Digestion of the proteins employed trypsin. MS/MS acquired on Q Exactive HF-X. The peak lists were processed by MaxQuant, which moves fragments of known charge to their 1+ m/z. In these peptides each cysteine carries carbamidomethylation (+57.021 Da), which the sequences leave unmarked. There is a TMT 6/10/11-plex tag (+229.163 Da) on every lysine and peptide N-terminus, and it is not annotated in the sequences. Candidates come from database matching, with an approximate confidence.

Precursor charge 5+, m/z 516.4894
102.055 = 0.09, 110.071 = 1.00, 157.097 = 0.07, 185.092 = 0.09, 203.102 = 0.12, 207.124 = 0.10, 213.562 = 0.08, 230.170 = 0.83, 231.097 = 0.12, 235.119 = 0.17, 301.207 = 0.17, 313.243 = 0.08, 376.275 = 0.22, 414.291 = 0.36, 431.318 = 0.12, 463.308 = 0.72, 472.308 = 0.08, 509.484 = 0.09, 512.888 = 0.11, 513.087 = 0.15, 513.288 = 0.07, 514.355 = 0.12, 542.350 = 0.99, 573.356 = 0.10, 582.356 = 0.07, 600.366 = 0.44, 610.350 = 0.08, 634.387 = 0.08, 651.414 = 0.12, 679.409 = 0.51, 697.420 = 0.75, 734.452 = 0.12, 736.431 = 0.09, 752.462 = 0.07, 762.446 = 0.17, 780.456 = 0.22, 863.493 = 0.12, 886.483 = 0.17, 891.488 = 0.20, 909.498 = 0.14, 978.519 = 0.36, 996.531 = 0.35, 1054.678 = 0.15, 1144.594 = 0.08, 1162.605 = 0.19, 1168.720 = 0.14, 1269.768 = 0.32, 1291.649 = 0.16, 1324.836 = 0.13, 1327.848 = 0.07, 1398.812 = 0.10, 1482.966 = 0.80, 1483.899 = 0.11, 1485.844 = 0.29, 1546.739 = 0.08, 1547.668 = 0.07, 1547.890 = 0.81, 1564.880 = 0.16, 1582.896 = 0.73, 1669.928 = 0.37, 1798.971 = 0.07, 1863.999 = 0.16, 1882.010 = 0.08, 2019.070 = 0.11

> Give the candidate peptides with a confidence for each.
ALQHTESPSETNKPHSK (99%)

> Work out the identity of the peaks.
376.275 (y1), 463.308 (y2), 600.366 (y3), 697.420 (y4), 1054.678 (y5), 1168.720 (y6), 1269.768 (y7), 1398.812 (y8), 1485.844 (y9), 1582.896 (y10), 1669.928 (y11), 1798.971 (y12), 301.207 (b1), 414.291 (b2), 542.350 (b3), 679.409 (b4), 780.456 (b5), 909.498 (b6), 996.531 (b7), 1882.010 (b13), 582.356 (y3-18), 1564.880 (y10-18), 2019.070 (y14-18), 762.446 (b5-18), 891.488 (b6-18), 978.519 (b7-18), 1162.605 (b9-18), 1291.649 (b10-18), 1863.999 (b13-18), 514.355 (a3), 651.414 (a4), 752.462 (a5), 512.888 (parent-18(5+)), 513.087 (parent-17(5+)), 157.097 (SP-28 internal), 185.092 (SP internal), 203.102 (TE-28 internal), 207.124 (PH-28 internal), 231.097 (TE internal), 235.119 (PH internal), 472.308 (NK internal), 573.356 (TNK internal), 886.483 (PSETNK internal), 102.055 (Imm-E), 110.071 (Imm-H), 230.170 (tag ion), 513.288 (parent-17(5+) isotope)

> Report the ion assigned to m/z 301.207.
m/z 301.207, ion b1, the first residue (A), charge 1+.